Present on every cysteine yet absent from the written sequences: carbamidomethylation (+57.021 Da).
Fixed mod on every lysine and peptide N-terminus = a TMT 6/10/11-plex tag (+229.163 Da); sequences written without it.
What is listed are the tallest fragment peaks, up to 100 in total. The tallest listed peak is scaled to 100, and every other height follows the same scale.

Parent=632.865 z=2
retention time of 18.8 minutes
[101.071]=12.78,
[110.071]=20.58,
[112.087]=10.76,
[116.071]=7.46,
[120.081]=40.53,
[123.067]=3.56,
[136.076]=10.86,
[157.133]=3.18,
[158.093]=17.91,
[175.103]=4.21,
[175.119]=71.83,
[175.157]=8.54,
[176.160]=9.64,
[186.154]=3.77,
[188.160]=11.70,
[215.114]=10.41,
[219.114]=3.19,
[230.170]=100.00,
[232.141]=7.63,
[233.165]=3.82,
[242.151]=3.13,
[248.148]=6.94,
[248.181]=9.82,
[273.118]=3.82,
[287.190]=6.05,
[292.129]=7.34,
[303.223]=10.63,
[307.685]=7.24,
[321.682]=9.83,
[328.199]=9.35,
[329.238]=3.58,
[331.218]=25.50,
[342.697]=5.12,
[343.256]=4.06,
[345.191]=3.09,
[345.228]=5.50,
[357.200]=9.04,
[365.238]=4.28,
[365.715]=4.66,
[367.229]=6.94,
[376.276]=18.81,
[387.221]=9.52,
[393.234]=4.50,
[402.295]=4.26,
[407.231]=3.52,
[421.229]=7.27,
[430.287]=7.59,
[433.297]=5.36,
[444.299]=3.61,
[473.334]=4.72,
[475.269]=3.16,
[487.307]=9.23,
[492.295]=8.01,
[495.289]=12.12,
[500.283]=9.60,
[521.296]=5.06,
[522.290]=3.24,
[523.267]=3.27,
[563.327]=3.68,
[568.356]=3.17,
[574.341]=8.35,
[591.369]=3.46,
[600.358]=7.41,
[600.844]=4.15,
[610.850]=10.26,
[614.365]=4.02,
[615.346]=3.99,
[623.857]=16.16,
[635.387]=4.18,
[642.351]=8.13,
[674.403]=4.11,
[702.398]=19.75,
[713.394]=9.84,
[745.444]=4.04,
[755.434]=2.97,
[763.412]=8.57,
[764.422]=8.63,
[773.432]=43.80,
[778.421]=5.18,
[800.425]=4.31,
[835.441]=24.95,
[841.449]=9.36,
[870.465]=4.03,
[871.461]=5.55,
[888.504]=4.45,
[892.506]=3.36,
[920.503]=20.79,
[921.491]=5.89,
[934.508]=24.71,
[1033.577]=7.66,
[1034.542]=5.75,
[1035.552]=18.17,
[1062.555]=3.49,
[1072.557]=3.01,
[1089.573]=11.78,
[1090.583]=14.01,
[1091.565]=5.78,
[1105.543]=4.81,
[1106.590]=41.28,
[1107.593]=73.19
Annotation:
* 230.170 = whole tag
* 175.119 = y1
* 773.432 = b6
* 120.081 = imm(F)
* 331.218 = b1
* 835.441 = y8
* 934.508 = y9
* 920.503 = b7
* 702.398 = b5
* 158.093 = y1-NH3
* 623.857 = precursor-H2O++
* 101.071 = imm(Q)
* 112.087 = imm(R-NH3)
* 303.223 = a1
* 215.114 = y2-NH3
* 328.199 = y3-NH3
* 487.307 = b3
* 574.341 = b4
* 492.295 = y4
* 1033.577 = b8
* 232.141 = y2
* 430.287 = b2
* 345.228 = y3
* 778.421 = y7
* 402.295 = a2
* 674.403 = a5
* 745.444 = a6
* 273.118 = internal-GSQ
* 563.327 = y5
* 892.506 = a7
* 475.269 = y4-NH3
* 755.434 = b6-H2O
Best hit: TVGSQAFLGR
P(correct): 99%
Lower-ranked matches: none in contention
Mods: only the fixed ones | Bond coverage: 9 of 9 | Residues whose order the peaks leave open: none

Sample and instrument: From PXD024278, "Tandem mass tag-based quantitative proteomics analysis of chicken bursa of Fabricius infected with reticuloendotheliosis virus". Organism(s): Gallus gallus. Sample conditions: strain: specific-pathogen-free chicken; material: bursa of Fabricius; fraction: 5. enzyme=trypsin. Fragmentation was carried out by HCD, with Q Exactive Plus as the instrument.